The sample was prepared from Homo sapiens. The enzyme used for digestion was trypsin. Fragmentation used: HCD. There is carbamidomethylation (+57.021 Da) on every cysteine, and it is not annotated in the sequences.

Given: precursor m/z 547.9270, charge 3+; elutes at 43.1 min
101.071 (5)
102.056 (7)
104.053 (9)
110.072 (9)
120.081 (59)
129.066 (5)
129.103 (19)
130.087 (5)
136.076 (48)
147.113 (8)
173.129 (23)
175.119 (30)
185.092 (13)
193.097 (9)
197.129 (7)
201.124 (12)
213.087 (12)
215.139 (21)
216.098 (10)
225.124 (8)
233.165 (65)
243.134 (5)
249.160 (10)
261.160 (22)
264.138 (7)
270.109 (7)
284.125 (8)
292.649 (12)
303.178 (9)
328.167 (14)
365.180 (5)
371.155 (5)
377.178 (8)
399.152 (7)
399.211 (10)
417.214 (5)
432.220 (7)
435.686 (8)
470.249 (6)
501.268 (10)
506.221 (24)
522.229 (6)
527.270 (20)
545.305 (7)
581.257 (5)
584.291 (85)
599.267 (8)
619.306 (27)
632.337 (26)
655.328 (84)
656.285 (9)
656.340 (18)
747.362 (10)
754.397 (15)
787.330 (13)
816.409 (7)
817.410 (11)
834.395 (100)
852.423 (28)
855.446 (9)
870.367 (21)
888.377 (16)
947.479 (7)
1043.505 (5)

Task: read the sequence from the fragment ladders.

A precursor at m/z 547.9270 with charge 3+ means a neutral mass of 1640.759 Da.

The y-ion series, read from the C-terminus, with a start of 19.018 (water plus a proton):
y1 175.119: +156.101 = R
y3 399.211: +224.092 = maybe H + S; order not shown
y4 470.249: +71.038 = A
y5 527.270: +57.021 = G
y6 584.291: +57.021 = G
y7 655.328: +71.037 = A
y8 754.397: +99.069 = V
y9 855.446: +101.049 = T
y11 1043.505: +188.059 = maybe G + M; order not shown
MH+ minus the last y ion: 598.26 = a stretch of undetermined residues

b ions, from the N-terminus, starting at a proton (1.007):
b2 213.087: +212.080 = maybe D + P; order not shown
b3 270.109: +57.022 = G
b4 399.152: +129.043 = E
b6 599.267: +200.115 = maybe L/I + S, or T + V; order not shown
b7 656.285: +57.018 = G
b8 787.330: +131.045 = M
b9 888.377: +101.047 = T

From these steps alone: {212.080}GE{200.115}GMTVAGGA{224.092}R.

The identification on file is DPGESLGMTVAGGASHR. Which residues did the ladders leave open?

The gap of 212.080 is DP, calculated 212.080.
The gap of 200.115 is SL, calculated 200.116.
The gap of 224.092 is SH, calculated 224.091.
The peptide's calculated mass is 1640.758 Da.

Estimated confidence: 0.98
Ions assigned: 102.056 Imm-E, 104.053 Imm-M, 110.072 Imm-H, 175.119 y1, 185.092 a2, 213.087 b2, 216.098 GAS internal, 264.138 y5++, 270.109 b3, 284.125 PGE internal, 292.649 y6++, 328.167 y7++, 371.155 a4, 399.152 b4, 399.211 y3, 470.249 y4, 527.270 y5, 581.257 b6-H2O, 584.291 y6, 599.267 b6, 655.328 y7, 656.285 b7, 754.397 y8, 787.330 b8, 855.446 y9, 870.367 b9-H2O, 888.377 b9, 1043.505 y11